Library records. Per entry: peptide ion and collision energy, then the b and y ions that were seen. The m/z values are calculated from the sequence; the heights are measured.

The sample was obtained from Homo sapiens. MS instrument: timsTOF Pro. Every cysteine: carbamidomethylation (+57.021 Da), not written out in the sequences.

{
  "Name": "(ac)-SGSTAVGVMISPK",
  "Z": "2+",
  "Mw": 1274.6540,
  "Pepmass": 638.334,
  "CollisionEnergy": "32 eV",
  "m_z": [244.166,444.282,575.322,602.278,674.391],
  "RelativeIntensity": [74.37,73.10,46.14,51.27,100.00],
  "ion": ["y2","y4","y5","b7","y6"]
}

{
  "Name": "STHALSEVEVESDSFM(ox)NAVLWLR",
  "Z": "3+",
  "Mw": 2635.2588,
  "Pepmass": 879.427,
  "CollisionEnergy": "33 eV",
  "m_z": [288.203,474.282,477.730,509.779,527.264,583.313,587.366,591.786,597.299,686.435,692.815,727.858,792.380,825.410,871.515,940.404,954.453,975.923,1018.550,1053.521,1165.619,1252.651],
  "RelativeIntensity": [97.95,56.10,88.53,58.79,100.00,45.26,64.84,79.74,6.76,52.69,80.42,13.51,34.45,50.68,78.37,50.68,60.16,72.95,73.63,35.82,38.53,20.95],
  "ion": ["y2","y3","b9++","y8++","b10++","y9++","y4","b11++","b6","y5","b13++","y12++","y13++","b8","y7","b17++","b9","b18++","y8","b10","y9","y10"]
}

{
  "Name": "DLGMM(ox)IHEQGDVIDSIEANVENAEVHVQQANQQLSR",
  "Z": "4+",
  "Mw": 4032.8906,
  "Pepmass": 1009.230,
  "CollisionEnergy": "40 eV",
  "m_z": [375.235,622.258,671.792,677.300,704.376,785.847,814.359,829.363,861.438,925.959,943.401,975.493,985.945,1032.515,1068.033,1072.549,1092.501,1132.554,1243.508,1290.126,1308.677,1342.577,1455.661,1570.688],
  "RelativeIntensity": [58.06,69.53,88.53,52.29,60.35,46.56,62.65,58.64,29.88,43.68,43.12,38.50,51.17,43.12,47.12,34.47,100.00,40.23,63.77,38.50,28.15,18.97,12.65,46.56],
  "ion": ["y3","b11++","b12++","b6","y12++","b14++","b7","b15++","y15++","y16++","b8","y17++","b18++","y18++","y19++","y9","b20++","y20++","b11","y23++","y11","b12","b13","b14"]
}

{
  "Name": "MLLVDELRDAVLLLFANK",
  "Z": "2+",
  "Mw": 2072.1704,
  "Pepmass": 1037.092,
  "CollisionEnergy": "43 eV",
  "m_z": [261.156,332.193,479.261,572.311,592.345,818.513,1085.566,1368.755],
  "RelativeIntensity": [100.00,75.39,84.42,70.51,35.25,35.25,63.92,36.06],
  "ion": ["y2","y3","y4","b5","y5","y7","b9","b12"]
}

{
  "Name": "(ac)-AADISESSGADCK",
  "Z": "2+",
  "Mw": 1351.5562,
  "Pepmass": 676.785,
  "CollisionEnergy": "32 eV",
  "m_z": [300.119,307.143,413.203,422.170,500.235,550.229,637.261,724.293,853.336,940.368,1053.452,1168.479,1239.516],
  "RelativeIntensity": [56.35,59.52,100.00,32.54,55.57,92.87,78.56,96.83,34.91,54.79,31.74,42.85,45.24],
  "ion": ["b3","y2","b4","y3","b5","y5","y6","y7","y8","y9","y10","y11","y12"]
}

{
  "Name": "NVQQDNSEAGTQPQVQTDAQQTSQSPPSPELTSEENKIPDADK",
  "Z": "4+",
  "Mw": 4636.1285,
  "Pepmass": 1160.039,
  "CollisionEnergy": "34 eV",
  "m_z": [342.177,545.257,915.380,983.984,986.417,1091.529,1272.545],
  "RelativeIntensity": [46.88,43.75,42.97,85.16,7.81,100.00,37.50],
  "ion": ["b3","y5","b8","y18++","b9","y20++","b12"]
}

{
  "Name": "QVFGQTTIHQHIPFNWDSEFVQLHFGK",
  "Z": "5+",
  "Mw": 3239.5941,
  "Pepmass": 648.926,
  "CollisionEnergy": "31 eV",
  "m_z": [228.134,351.203,488.262,488.274,601.346,653.825,695.865,729.404,746.865,762.378,828.473,925.947,975.541,1051.018,1191.616,1306.643],
  "RelativeIntensity": [23.73,25.63,100.00,41.77,14.56,33.23,33.23,13.29,27.54,28.81,12.34,15.19,40.19,33.86,11.08,6.96],
  "ion": ["b2","y3","y4","y8++","y5","y11++","b12++","y6","y12++","b7","y7","y15++","y8","y17++","y10","y11"]
}